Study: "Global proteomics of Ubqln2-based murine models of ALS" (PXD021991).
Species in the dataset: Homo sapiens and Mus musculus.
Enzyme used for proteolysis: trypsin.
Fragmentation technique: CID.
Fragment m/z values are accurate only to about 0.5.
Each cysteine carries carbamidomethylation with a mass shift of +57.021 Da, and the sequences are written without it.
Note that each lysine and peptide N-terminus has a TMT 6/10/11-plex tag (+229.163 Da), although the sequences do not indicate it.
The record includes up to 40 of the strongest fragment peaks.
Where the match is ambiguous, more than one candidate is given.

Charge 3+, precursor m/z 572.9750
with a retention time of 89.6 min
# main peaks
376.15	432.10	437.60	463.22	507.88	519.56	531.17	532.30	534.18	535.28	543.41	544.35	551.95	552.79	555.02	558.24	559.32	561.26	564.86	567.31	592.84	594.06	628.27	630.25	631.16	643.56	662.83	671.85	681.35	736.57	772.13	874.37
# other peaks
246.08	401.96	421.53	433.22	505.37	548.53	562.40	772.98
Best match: GVDEASADLVVWAR
Chance of being right: 90%
Not ruled out: n/a
Elemental formula: C73[13C]4H122N19[15N]O24
Calculated mass: 1715.9045 Da
Explained intensity: 30%
Bond coverage: 4 of 13
Fragment assignments: {"246.08": "y2", "432.10": "y3", "531.17": "y4", "544.35": "y10 2+ or b9 2+", "594.06": "b10 2+", "630.25": "y5 or b4", "643.56": "b11 2+", "736.57": "b12 2+", "772.13": "b13 2+"}